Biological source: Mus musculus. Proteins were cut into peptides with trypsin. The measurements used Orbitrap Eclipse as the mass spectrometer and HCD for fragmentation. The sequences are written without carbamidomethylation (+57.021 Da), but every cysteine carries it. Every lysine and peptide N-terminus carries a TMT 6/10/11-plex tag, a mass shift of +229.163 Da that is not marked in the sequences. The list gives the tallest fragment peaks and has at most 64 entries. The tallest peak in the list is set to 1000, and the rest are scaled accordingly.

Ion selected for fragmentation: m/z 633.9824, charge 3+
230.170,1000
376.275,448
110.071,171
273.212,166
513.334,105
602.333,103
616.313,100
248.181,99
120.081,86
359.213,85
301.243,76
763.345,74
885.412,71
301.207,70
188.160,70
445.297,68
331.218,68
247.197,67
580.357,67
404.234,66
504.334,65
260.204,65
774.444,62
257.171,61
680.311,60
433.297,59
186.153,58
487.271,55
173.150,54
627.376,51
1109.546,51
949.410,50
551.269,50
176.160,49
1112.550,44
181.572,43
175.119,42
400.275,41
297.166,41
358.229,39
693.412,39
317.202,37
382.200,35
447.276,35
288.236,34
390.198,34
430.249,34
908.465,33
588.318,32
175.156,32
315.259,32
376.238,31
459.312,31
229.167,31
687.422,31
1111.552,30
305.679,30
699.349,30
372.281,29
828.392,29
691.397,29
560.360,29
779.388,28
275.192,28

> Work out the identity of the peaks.
y1 +K	376.28
y2 +H	513.33
y2^2	257.17
y3 +N	627.38
y4 +F	774.44
b1 +S	317.20
b2 +S	404.23
b3 +M(ox)	551.27
b4 +E	680.31
y3-NH3^2	305.68
b3-CH4SO	487.27
b4-CH4SO	616.31
b5-CH4SO	763.35
b7-CH4SO	949.41
a2	376.24
immonium H	110.07
immonium F	120.08
intact tag	230.17

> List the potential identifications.
SSM(ox)EM(ox)EGIFNHK
How sure: high

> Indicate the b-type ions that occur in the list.
b1, b2, b3 and b4.

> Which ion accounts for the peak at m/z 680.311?
The peak at m/z 680.311 is assigned to b4, which represents the first 4 residues (SSME), charge 1+.

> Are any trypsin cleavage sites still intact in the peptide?
Zero missed sites.

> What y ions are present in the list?
y1, y2, y3 and y4.